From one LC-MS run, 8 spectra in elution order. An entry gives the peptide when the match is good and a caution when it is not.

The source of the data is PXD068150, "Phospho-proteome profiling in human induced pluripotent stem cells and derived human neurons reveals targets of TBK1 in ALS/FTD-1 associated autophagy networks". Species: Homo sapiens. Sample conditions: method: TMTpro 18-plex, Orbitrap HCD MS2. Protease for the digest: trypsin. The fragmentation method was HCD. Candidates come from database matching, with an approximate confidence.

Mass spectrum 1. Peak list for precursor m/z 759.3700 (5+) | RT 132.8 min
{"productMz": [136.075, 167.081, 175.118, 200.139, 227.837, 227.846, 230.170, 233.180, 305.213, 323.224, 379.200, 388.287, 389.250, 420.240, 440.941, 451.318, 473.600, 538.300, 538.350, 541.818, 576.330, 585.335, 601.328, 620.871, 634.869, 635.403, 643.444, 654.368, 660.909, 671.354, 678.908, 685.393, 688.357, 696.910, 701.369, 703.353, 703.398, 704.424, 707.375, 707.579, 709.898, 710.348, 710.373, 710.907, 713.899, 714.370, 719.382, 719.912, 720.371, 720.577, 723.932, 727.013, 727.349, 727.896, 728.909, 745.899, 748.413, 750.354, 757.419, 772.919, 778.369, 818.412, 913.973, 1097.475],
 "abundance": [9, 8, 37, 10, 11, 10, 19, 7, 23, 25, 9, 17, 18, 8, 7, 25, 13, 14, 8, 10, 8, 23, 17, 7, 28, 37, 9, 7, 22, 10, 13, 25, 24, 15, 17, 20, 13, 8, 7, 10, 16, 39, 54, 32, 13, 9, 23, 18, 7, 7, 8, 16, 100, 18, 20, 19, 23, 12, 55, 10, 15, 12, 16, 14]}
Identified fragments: [(451.318, "y1 +K(+304.21)"), (538.350, "y2 +S"), (635.403, "y3 +P"), (709.898, "y7^2"), (473.600, "y7^3"), (420.240, "b1 +(+304.21)-D"), (541.818, "b4^2 +K(+304.21)TE"), (585.335, "b5^2 +S"), (634.869, "b6^2 +V"), (685.393, "b7^2 +T"), (728.909, "b8^2 +S"), (757.419, "b9^2 +G"), (704.424, "y4-98"), (660.909, "y7-98^2"), (772.919, "y9-98^2"), (576.330, "b5-18^2"), (748.413, "b9-18^2"), (913.973, "b12-98^2"), (305.213, "whole tag")]
Suggested sequence: (+304.21)-DK(+304.21)TESVTSGPM(+15.99)S(+79.97)PEGS(+79.97)PSK(+304.21)S(+79.97)PSK(+304.21)
Estimated confidence: 90%
Competing matches: none found
Modifications: a TMTpro tag on the N-terminus, a TMTpro tag on K2, oxidation on M11, phosphorylation on S12, phosphorylation on S16, a TMTpro tag on K19, phosphorylation on S20 and a TMTpro tag on K23 | Matched intensity: 33% | Source protein: Beta-adducin (ADD2, P35612) | Observed mass: 3791.814 Da

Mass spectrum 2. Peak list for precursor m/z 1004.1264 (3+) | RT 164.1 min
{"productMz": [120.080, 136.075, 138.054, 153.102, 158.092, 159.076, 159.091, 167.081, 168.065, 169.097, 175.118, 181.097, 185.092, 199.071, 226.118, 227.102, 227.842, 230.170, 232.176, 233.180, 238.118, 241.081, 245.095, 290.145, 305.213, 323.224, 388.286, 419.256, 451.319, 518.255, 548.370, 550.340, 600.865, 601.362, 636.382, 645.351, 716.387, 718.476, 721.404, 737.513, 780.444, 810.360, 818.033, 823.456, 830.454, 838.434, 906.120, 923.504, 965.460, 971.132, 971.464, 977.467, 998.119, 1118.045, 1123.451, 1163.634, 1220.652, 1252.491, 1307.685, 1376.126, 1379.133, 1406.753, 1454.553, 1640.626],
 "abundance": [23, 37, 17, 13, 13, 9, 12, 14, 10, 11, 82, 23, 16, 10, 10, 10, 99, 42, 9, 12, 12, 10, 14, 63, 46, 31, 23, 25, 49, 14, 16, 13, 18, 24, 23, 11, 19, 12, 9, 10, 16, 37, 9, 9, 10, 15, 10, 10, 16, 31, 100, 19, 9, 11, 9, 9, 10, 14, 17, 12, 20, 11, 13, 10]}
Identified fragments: [(175.118, "y1 +R"), (290.145, "y2 +D"), (518.255, "y4 +ID"), (810.360, "y6 +YE"), (737.513, "b1 +(+304.21)-K(+304.21)"), (550.340, "b4^2 +NTF"), (600.865, "b5^2 +T"), (636.382, "b6^2 +A"), (830.454, "b9^2 +WSD"), (158.092, "y1-17"), (1123.451, "y9-98"), (1252.491, "y10-98"), (1454.553, "y12-98"), (1640.626, "y13-98"), (971.132, "precursor-98^3"), (998.119, "precursor-17^3"), (120.080, "imm(F)"), (136.075, "imm(Y)"), (159.091, "imm(W)"), (305.213, "whole tag"), (601.362, "b5^2+i"), (971.464, "precursor-98^3+i")]
Suggested sequence: (+304.21)-K(+304.21)NTFTAWSDEES(+79.97)DYEIDDR selected as M+1
Estimated confidence: 98%
Competing matches: none found
Modifications: a TMTpro tag on the N-terminus, a TMTpro tag on K1 and phosphorylation on S12 | Matched intensity: 45% | Source protein: La-related protein 1 (LARP1, Q6PKG0) | Observed mass: 3009.357 Da (M+1 peak)

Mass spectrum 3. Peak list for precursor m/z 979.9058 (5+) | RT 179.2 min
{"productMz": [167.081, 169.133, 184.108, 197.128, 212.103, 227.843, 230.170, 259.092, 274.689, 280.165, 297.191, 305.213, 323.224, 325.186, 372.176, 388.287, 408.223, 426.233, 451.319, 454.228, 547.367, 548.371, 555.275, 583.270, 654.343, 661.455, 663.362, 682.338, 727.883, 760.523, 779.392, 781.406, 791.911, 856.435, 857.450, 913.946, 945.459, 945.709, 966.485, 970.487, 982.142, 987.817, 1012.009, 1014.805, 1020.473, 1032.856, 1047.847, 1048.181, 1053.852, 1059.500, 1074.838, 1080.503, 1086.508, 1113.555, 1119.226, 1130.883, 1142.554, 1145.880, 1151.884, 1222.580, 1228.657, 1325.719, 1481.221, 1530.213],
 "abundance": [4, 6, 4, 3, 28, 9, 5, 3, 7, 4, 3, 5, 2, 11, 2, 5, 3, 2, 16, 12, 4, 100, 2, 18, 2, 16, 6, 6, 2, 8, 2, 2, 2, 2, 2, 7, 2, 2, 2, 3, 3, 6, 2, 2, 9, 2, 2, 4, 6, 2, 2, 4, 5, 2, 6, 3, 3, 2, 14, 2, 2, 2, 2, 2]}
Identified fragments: [(451.319, "y1 +K(+304.21)"), (548.371, "y2 +P"), (274.689, "y2^2"), (661.455, "y3 +L"), (760.523, "y4 +V"), (1325.719, "b6"), (663.362, "b6^2"), (727.883, "b7^2 +E"), (791.911, "b8^2 +Q"), (856.435, "b9^2 +E"), (913.946, "b10^2 +D"), (970.487, "b11^2 +L"), (982.142, "b16^3"), (1530.213, "b17^2 +D"), (1020.473, "b17^3"), (1086.508, "b19^3 +PT"), (1151.884, "b21^3 +PV"), (1012.009, "b12-98^2"), (1481.221, "b17-98^2"), (169.133, "int(PV-28)"), (184.108, "int(PN-28)"), (197.128, "int(PV)"), (212.103, "int(PN)"), (259.092, "int(EE)"), (325.186, "int(PNI)"), (372.176, "int(IEE)"), (408.223, "int(PVPN)"), (454.228, "int(PNIE)"), (583.270, "int(PNIEE)"), (682.338, "int(PNIEEV)"), (305.213, "whole tag")]
Suggested sequence: (+304.21)-SQK(+304.21)EEDEQEDLT(+79.97)K(+304.21)DM(+15.99)EDPTPVPNIEEVVLPK(+304.21) selected as M+1
Estimated confidence: 85%
Competing matches: (+304.21)-SQK(+304.21)EEDEQEDLTK(+304.21)DM(+15.99)EDPT(+79.97)PVPNIEEVVLPK(+304.21) selected as M+1 (prob. 10%)
Modifications: a TMTpro tag on the N-terminus, a TMTpro tag on K3, phosphorylation on T12, a TMTpro tag on K13, oxidation on M15 and a TMTpro tag on K31 | Matched intensity: 75% | Source protein: SWI/SNF complex subunit SMARCC1 (SMARCC1, Q92922) | Observed mass: 4894.493 Da (M+1 peak)

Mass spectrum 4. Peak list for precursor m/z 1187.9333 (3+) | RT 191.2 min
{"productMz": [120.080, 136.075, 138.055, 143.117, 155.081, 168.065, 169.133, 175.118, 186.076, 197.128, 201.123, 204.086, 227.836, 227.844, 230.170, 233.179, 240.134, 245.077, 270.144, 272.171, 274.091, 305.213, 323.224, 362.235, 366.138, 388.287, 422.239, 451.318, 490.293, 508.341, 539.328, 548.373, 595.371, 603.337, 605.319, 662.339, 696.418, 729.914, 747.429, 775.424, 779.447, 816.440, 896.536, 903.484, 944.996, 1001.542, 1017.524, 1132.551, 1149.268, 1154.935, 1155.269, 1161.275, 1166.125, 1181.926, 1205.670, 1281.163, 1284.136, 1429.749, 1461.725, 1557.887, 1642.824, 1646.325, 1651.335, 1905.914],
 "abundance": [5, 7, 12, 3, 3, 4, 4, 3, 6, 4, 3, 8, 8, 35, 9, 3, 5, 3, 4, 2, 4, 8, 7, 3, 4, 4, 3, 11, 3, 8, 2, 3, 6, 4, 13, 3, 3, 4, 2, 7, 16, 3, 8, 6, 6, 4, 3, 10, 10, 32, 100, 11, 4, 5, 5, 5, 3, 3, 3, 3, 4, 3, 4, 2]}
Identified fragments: [(451.318, "y1 +K(+304.21)"), (508.341, "y2 +G"), (696.418, "y4 +ST"), (896.536, "y6 +TV"), (1205.670, "y9 +PPD"), (603.337, "y9^2"), (729.914, "y11^2 +PR"), (1557.887, "y12 +V"), (779.447, "y12^2"), (944.996, "y15^2 +SED"), (1001.542, "y16^2 +I"), (362.235, "b1 +(+304.21)-G"), (490.293, "b2 +Q"), (605.319, "b3 +D"), (662.339, "b4 +G"), (775.424, "b5 +L"), (903.484, "b6 +Q"), (1017.524, "b7 +N"), (1132.551, "b8 +D"), (1166.125, "y19-98^2"), (1429.749, "y24-98^2"), (1461.725, "b11-98"), (1905.914, "b15-98"), (1284.136, "b21-98^2"), (747.429, "a5"), (1154.935, "precursor-98^3"), (1181.926, "precursor-17^3"), (120.080, "imm(F)"), (305.213, "whole tag"), (1155.269, "precursor-98^3+i")]
Suggested sequence: (+304.21)-GQDGLQNDFLS(+79.97)ISEDVPRPPDTVSTGK(+304.21) selected as M+1
Estimated confidence: 95%
Competing matches: none found
Modifications: a TMTpro tag on the N-terminus, phosphorylation on S11 and a TMTpro tag on K27 | Matched intensity: 59% | Source protein: Pseudouridylate synthase 7 homolog (PUS7, Q96PZ0) | Observed mass: 3560.778 Da (M+1 peak)

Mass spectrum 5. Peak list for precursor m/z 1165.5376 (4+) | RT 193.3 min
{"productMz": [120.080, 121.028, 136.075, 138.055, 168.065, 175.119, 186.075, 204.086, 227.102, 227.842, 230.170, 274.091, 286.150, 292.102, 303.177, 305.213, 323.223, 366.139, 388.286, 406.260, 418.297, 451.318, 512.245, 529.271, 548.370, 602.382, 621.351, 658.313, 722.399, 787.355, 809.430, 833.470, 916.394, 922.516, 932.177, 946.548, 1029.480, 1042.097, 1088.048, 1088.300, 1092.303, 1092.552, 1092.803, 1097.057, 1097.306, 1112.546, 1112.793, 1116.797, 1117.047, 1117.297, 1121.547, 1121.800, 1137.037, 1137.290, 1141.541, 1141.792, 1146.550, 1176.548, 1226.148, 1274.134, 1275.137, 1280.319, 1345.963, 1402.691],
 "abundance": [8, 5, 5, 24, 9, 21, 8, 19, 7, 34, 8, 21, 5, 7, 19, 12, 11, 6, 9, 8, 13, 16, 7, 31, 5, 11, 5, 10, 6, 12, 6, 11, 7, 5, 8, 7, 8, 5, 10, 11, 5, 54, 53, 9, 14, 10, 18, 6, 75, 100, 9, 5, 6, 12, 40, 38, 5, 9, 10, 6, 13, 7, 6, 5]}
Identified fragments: [(175.119, "y1 +R"), (303.177, "y2 +Q"), (529.271, "y4 +PE"), (658.313, "y5 +E"), (787.355, "y6 +E"), (916.394, "y7 +E"), (1029.480, "y8 +L"), (1176.548, "y9 +F"), (406.260, "b1 +(+304.21)-T"), (621.351, "b3 +SQ"), (722.399, "b4 +T"), (809.430, "b5 +S"), (922.516, "b6 +L"), (286.150, "y2-17"), (512.245, "y4-17"), (120.080, "imm(F)"), (305.213, "whole tag")]
Suggested sequence: (+304.21)-TSQTSLT(+79.97)ASINK(+304.21)LES(+79.97)TARPS(+79.97)ESSEEFLEEEPEQR
Estimated confidence: 15%
Competing matches: (+304.21)-TSQTSLT(+79.97)ASINK(+304.21)LES(+79.97)T(+79.97)ARPSESSEEFLEEEPEQR (prob. 10%); (+304.21)-TSQTSLTAS(+79.97)INK(+304.21)LES(+79.97)TARPS(+79.97)ESSEEFLEEEPEQR (prob. 10%); (+304.21)-TSQTSLT(+79.97)ASINK(+304.21)LEST(+79.97)ARPS(+79.97)ESSEEFLEEEPEQR (prob. 5%); none of these (prob. 60%)
Observed mass: 4658.121 Da

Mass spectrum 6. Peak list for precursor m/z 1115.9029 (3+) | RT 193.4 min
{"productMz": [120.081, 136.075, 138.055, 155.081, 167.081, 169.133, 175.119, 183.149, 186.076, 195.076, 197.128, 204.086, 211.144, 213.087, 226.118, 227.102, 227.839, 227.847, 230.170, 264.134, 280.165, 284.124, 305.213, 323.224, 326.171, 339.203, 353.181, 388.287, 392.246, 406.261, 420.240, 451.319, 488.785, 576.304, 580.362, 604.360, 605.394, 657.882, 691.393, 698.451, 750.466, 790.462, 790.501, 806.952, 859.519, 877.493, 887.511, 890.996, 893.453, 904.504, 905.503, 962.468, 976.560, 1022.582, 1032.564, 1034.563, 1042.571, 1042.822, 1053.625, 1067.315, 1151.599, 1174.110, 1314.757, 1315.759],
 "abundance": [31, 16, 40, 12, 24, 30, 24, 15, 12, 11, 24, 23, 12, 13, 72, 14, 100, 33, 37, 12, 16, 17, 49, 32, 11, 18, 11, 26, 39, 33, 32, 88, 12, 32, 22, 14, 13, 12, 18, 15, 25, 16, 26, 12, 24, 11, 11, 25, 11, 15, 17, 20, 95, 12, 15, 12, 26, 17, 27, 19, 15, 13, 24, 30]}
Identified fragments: [(451.319, "y1 +K(+304.21)"), (580.362, "y2 +E"), (750.466, "y4 +GL"), (976.560, "y6 +PE"), (488.785, "y6^2"), (1314.757, "y9 +PQL"), (657.882, "y9^2"), (406.261, "b1 +(+304.21)-T"), (604.360, "b3 +PT"), (691.393, "b4 +S"), (790.462, "b5 +V"), (904.504, "b6 +N"), (1032.564, "b7 +Q"), (284.124, "int(PEG)"), (326.171, "int(PVE)"), (339.203, "int(PQL)"), (120.081, "imm(F)"), (305.213, "whole tag"), (905.503, "b6+i"), (1315.759, "y9+i")]
Suggested sequence: (+304.21)-TPTSVNQT(+79.97)PVETNEFPQLPEGLEK(+304.21) selected as M+2
Estimated confidence: 70%
Competing matches: (+304.21)-TPTSVNQT(+79.97)PVETN(+0.98)EFPQLPEGLEK(+304.21) selected as M+1 (prob. 20%)
Source protein: Bridge-like lipid transfer protein family member 1 (BLTP1, Q2LD37) | Observed mass: 3344.687 Da (M+2 peak)

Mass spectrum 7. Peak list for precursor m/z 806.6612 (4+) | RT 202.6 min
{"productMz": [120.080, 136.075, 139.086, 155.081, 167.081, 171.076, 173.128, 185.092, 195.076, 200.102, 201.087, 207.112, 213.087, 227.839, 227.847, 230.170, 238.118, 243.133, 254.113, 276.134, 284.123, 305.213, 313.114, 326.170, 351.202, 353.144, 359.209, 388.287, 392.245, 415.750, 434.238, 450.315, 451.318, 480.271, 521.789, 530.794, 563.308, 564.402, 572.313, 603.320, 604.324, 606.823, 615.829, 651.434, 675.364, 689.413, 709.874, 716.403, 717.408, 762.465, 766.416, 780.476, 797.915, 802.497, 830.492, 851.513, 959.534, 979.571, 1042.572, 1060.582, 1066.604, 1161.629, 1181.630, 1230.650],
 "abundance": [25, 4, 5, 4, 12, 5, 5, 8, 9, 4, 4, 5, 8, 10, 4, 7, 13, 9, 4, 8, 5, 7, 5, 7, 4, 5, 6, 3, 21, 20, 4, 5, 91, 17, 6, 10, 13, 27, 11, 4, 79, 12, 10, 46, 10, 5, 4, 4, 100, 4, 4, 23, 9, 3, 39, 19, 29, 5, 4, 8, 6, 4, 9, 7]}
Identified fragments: [(451.318, "y1 +K(+304.21)"), (564.402, "y2 +I"), (651.434, "y3 +S"), (780.476, "y4 +E"), (851.513, "y5 +A"), (979.571, "y6 +Q"), (1066.604, "y7 +S"), (1181.630, "y8 +N(+0.98)"), (675.364, "y10^2 +PA"), (392.245, "b1 +(+304.21)-S"), (604.324, "b3 +PD"), (717.408, "b4 +I"), (830.492, "b5 +L"), (959.534, "b6 +E"), (1060.582, "b7 +T"), (1161.629, "b8 +T"), (762.465, "y4-18"), (709.874, "y11-98^2"), (766.416, "y12-98^2"), (1042.572, "b7-18"), (1230.650, "b9-18"), (689.413, "a4"), (802.497, "a5"), (185.092, "int(PD-28)"), (200.102, "int(QA)"), (201.087, "int(AE)"), (213.087, "int(PD)"), (243.133, "int(LE)"), (276.134, "int(FQ)"), (284.123, "int(PAN(+0.98))"), (326.170, "int(PDI)"), (120.080, "imm(F)"), (305.213, "whole tag")]
Suggested sequence: (+304.21)-SPDILETTSFQALS(+79.97)PAN(+0.98)SQAESIK(+304.21)
Estimated confidence: 90%
Competing matches: none found
Modifications: a TMTpro tag on the N-terminus, phosphorylation on S14, deamidation on N17 and a TMTpro tag on K24 | Matched intensity: 73% | Source protein: Sal-like protein 4 (SALL4, Q9UJQ4) | Observed mass: 3222.616 Da

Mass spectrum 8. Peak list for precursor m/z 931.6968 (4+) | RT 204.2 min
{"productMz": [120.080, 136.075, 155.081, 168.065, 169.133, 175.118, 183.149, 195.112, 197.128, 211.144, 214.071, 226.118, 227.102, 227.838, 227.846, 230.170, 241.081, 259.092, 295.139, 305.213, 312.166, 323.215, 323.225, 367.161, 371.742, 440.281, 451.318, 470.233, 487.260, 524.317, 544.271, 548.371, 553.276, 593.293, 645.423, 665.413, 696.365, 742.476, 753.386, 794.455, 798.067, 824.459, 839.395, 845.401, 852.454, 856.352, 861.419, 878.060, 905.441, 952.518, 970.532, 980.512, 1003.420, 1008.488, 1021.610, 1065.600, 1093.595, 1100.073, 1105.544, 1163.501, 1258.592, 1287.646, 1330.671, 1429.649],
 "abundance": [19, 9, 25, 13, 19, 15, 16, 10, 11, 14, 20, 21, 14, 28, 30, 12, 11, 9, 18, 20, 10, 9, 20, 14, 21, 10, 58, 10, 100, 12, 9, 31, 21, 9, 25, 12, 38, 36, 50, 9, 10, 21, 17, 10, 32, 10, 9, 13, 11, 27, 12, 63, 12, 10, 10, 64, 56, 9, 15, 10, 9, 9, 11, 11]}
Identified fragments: [(175.118, "y1 +R"), (970.532, "y9"), (952.518, "y9-18"), (1008.488, "y18-18^2"), (136.075, "imm(Y)"), (305.213, "whole tag")]
Suggested sequence: (+304.21)-LC(+57.02)TEMC(+57.02)VEISYRAQAEQQHN(+0.98)PAANPTMIR
Estimated confidence: 15%
Competing matches: (+304.21)-LC(+57.02)TEMC(+57.02)VEISYRAQ(+0.98)AEQQHNPAANPTMIR (prob. 10%); (+304.21)-LC(+57.02)TEMC(+57.02)VEISYRAQAEQQHNPAANPTMIR selected as M+1 (prob. 5%); none of these (prob. 70%)
Observed mass: 3722.758 Da